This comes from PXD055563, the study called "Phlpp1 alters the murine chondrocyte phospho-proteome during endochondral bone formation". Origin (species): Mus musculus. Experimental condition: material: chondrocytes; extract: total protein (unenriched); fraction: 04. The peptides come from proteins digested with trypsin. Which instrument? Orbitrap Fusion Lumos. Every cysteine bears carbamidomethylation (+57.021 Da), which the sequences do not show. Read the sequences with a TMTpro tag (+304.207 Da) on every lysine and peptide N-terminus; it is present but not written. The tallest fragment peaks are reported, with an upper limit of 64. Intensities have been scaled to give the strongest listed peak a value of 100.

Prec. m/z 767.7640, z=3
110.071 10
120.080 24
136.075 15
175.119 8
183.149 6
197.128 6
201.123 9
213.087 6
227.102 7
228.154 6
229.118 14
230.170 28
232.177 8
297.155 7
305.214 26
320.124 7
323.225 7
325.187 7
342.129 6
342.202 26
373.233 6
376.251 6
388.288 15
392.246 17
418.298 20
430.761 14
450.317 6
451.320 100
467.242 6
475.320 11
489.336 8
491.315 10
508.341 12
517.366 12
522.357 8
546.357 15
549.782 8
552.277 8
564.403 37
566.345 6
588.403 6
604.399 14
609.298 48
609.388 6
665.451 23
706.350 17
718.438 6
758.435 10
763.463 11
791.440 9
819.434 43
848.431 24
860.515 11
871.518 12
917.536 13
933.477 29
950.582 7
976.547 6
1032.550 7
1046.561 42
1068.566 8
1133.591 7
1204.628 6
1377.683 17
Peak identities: y(1) = 451.320; b(3) = 609.298; b(5) = 819.434; b(7) = 1046.561; y(2) = 564.403; b(6) = 933.477; whole tag = 305.214; immonium F = 120.080; y(3) = 665.451; b(4) = 706.350; b(1) = 392.246; DL internal = 229.118; a(5) = 791.440; LS internal = 201.123; b(2) = 552.277; PLN internal = 325.187; y(6) = 950.582; FGD internal = 320.124; b(8) = 1133.591; b(9) = 1204.628
Putative IDs:
1) SCGPLNLSAFGDLTIK - 99%
Modified residues: only the fixed ones
Mass error: +0.3 ppm
Explained intensity: 51%
Backbone bonds with an ion: 13 of 15
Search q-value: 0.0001
Taxon: Mus musculus
Observed mass: 2300.270 Da